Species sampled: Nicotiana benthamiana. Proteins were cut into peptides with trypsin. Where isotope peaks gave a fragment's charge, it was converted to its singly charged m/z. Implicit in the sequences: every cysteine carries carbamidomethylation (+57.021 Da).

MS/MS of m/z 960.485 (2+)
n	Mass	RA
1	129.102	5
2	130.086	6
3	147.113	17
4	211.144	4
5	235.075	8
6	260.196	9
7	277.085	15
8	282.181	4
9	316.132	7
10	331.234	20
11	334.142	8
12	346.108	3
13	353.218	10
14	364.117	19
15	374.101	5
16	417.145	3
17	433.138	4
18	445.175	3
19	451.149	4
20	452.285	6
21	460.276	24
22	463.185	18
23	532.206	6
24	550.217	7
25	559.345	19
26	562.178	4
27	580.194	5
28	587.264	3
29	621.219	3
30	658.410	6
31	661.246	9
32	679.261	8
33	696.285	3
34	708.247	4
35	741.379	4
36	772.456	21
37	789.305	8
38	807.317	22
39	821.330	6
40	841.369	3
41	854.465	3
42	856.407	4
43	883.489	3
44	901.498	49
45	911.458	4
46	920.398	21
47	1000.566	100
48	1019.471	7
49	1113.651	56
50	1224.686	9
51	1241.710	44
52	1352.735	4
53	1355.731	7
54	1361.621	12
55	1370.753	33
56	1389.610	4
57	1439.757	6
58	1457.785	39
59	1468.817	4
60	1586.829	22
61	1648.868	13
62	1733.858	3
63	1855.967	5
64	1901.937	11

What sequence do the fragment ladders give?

The precursor at m/z 960.485 with charge 2+ has a neutral mass of 1918.955 Da.

Here is the y series, read from the C-terminus and starting from water plus a proton (19.018):
y1 147.113: +128.095 = K
y2 260.196: +113.083 = L/I
y3 331.234: +71.038 = A
y4 460.276: +129.042 = E
y5 559.345: +99.069 = V
y6 658.410: +99.065 = V
y7 772.456: +114.046 = N
y8 901.498: +129.042 = E
y9 1000.566: +99.068 = V
y10 1113.651: +113.085 = L/I
y11 1241.710: +128.059 = Q
y12 1370.753: +129.043 = E
y13 1457.785: +87.032 = S
y14 1586.829: +129.044 = E
y15 1733.858: +147.029 = M(+15.99)
Beyond the last y ion, up to the whole peptide (MH+): 186.10 = a gap that may be S + V (this step gives no order)

Here is the b series, read from the N-terminus and starting from a proton (1.007):
b 334.142: +333.135 = a gap that may be F + W (this step gives no order)
b 463.185: +129.043 = E
b 550.217: +87.032 = S
b 679.261: +129.044 = E
b 807.317: +128.056 = Q
b 920.398: +113.081 = L/I
b 1019.471: +99.073 = V
b 1361.621: +342.150 = an open gap

The steps fix <gap 186.10>M[Oxidation]ESEQLVENVVEALK, where a mass stands for residues that they leave open. L = Leu or Ile.

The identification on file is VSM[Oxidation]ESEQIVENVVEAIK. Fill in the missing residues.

The gap of 186.10 is VS, calculated 186.100.
Peptide mass: 1918.956 Da (calculated).

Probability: 0.99
Identified fragments: y9 at 1000.566, y10 at 1113.651, y8 at 901.498, y11 at 1241.710, y13 at 1457.785, y12 at 1370.753, y4 at 460.276, y14 at 1586.829, b7 at 807.317, b8 at 920.398, y7 at 772.456, y3 at 331.234, y5 at 559.345, internal SM[Oxidation]E at 364.117, b4 at 463.185, y1 at 147.113, internal M[Oxidation]E at 277.085, b12 at 1361.621, y11-NH3 at 1224.686, b6-H2O at 661.246, y2 at 260.196, b6 at 679.261, b3 at 334.142, b7-H2O at 789.305, internal SM[Oxidation] at 235.075, b9 at 1019.471, b3-H2O at 316.132, b5 at 550.217, b5-H2O at 532.206, y6 at 658.410, y1-NH3 at 130.086, y1-H2O at 129.102, internal SM[Oxidation]ES at 451.149, y12-H2O at 1352.735, b8-CH4SO at 856.407, internal SM[Oxidation]E-H2O at 346.108, y15 at 1733.858, y8-H2O at 883.489, b4-H2O at 445.175